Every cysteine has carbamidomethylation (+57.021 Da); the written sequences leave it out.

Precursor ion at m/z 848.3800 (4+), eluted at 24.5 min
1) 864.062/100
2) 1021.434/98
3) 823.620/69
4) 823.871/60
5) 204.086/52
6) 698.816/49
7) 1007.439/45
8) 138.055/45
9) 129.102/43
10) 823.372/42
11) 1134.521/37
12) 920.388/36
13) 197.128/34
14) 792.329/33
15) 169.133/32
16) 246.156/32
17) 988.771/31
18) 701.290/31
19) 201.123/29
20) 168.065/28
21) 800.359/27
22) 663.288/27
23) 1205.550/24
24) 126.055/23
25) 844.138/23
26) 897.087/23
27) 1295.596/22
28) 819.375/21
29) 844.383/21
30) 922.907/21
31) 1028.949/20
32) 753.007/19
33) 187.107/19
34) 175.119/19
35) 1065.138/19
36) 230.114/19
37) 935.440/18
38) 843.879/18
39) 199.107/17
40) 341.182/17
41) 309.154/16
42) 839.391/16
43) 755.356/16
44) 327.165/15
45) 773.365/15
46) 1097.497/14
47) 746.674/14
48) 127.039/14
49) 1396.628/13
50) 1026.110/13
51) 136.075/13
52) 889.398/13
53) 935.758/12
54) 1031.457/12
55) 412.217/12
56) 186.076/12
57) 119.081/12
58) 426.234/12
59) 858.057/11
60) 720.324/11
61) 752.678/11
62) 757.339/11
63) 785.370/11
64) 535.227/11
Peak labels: {"169.133": "a(2)", "175.119": "y(1)", "197.128": "b(2)", "199.107": "internal PT", "230.114": "internal TQ", "246.156": "y(2)", "309.154": "internal PPN", "327.165": "internal PTQ", "341.182": "internal PDK", "412.217": "internal APDK", "426.234": "b(4)", "535.227": "y(4)", "663.288": "y(5)", "701.290": "b(6)", "752.678": "b(20)³⁺", "753.007": "b(20)³⁺ isotope", "773.365": "y(13)²⁺", "792.329": "y(6)", "800.359": "b(7)", "823.372": "y(28)⁴⁺", "823.620": "y(28)⁴⁺ isotope", "823.871": "y(28)⁴⁺ 2nd isotope", "843.879": "prec-NH3⁴⁺", "864.062": "y(22)³⁺", "897.087": "y(23)³⁺", "920.388": "y(7)", "922.907": "b(16)²⁺", "988.771": "y(25)³⁺", "1021.434": "y(8)", "1028.949": "b(18)²⁺", "1031.457": "y(26)³⁺", "1065.138": "y(27)³⁺", "1097.497": "y(28)³⁺", "1134.521": "y(9)", "1205.550": "y(10)", "1295.596": "y(22)²⁺"}
Putative peptide: VPTQCDVPPNSRFDCAPDKAITQEQCEAR picked at isotope +1
Chance of being right: 0.80
Also possible: VPTQCDVPPN[+0.9840]SRFDCAPDKAITQEQCEAR [0.10]
Deamidation and a 13C precursor both add about 1 Da.
Source protein: Lysosomal alpha-glucosidase (GAA, P10253) | Position in protein: 78-106

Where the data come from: The sample under study is from Homo sapiens. Ions fragmented via HCD.